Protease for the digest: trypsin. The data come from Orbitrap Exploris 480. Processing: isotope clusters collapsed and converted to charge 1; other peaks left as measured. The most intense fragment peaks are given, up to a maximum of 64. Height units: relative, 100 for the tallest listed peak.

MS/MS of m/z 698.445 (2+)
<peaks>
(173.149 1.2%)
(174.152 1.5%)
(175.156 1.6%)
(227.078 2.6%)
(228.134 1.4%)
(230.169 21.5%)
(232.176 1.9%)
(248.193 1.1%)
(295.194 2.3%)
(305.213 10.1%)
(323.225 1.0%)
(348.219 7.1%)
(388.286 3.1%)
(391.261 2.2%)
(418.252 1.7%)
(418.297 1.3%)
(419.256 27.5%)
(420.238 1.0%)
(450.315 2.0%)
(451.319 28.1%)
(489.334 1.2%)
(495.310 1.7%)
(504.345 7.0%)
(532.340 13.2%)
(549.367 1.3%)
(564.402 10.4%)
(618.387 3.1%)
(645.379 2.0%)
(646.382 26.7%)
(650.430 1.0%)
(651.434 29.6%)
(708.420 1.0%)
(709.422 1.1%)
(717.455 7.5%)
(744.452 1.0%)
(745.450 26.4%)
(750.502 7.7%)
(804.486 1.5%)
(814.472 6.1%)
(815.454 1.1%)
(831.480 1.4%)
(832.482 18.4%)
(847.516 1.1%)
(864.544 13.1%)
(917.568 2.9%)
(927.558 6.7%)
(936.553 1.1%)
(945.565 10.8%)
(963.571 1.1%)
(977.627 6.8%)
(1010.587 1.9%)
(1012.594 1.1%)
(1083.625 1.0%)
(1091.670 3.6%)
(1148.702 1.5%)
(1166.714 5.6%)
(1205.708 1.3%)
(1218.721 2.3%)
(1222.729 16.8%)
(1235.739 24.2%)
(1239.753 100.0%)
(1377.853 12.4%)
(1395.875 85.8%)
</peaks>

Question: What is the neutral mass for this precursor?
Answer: Computed: 1394.875 Da. Method: (m/z − 1.00728) × 2.

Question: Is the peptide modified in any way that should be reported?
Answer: Yes, the peptide is modified: a TMTpro tag on the N-terminus and a TMTpro tag on K7.

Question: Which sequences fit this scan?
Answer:
1. (+304.21)-NINVSIK(+304.21) (99%)

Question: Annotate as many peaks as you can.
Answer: 228.134: internal-IN, 305.213: cleaved tag, 391.261: a1, 419.256: b1, 451.319: y1, 504.345: a2, 532.340: b2, 564.402: y2, 618.387: a3, 646.382: b3, 651.434: y3, 717.455: a4, 745.450: b4, 750.502: y4, 804.486: a5, 814.472: b5-H2O, 815.454: b5-NH3, 832.482: b5, 847.516: y5-NH3, 864.544: y5, 917.568: a6, 927.558: b6-H2O, 945.565: b6, 977.627: y6, 1395.875: precursor

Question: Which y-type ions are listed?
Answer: y1, y2, y3, y4, y5 and y6.

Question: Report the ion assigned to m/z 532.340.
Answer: The peak at m/z 532.340 belongs to b2, i.e. the first 2 residues (NI), charge 1+.

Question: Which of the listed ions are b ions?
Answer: b1, b2, b3, b4, b5 and b6.